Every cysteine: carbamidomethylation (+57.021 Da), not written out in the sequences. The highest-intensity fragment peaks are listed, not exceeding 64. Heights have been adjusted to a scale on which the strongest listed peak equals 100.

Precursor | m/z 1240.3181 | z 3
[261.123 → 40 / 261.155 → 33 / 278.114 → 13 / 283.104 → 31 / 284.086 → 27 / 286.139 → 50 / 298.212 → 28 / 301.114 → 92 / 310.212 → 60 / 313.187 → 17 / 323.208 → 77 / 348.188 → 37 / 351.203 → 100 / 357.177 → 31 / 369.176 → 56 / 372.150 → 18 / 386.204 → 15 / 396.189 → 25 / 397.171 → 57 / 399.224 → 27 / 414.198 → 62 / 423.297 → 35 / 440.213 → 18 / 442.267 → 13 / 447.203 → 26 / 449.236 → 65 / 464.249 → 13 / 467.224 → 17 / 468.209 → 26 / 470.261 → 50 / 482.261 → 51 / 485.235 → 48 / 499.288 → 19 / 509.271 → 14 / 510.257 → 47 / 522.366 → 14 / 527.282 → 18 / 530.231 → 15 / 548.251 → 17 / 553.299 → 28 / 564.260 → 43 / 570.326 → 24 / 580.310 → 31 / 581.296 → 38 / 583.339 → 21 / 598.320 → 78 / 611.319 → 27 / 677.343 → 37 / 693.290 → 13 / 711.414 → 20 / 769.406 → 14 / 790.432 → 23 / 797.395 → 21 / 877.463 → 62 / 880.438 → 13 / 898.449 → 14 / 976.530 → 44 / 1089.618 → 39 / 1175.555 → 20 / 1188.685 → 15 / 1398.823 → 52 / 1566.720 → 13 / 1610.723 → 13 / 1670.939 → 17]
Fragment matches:
int(PY) 261.123
y2 261.155
int(YN) 278.114
b3-H2O 283.104
b3-NH3 284.086
int(GDL) 286.139
int(LIA) 298.212
b3 301.114
int(PLV) 310.212
y3 348.188
int(PPGV) 351.203
a4 386.204
b4-H2O 396.189
b4-NH3 397.171
int(GDLI) 399.224
b4 414.198
int(PLVI) 423.297
int(PYW) 447.203
y4 449.236
a5 499.288
b5-H2O 509.271
b5-NH3 510.257
int(PLVIV) 522.366
b5 527.282
int(PYWT) 548.251
y5 564.260
a6 570.326
b6-H2O 580.310
b6-NH3 581.296
b6 598.320
int(PPGVPY) 611.319
y6 677.343
y7 790.432
y8 877.463
y9 976.530
y10 1089.618
y11 1188.685
y13 1398.823
y16 1670.939
Top hit: QGDLIAIPPGVPYWTYNYGNTPLVIVSLLDTSNK
How sure: 99%
Also possible: none in contention
Modified residues: none
Chemical formula: C173H264N40O51
Bonds covered: 16 of 33
Neutral mass: 3717.932 Da

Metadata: For digestion, trypsin was used. Spectra were acquired by HCD fragmentation.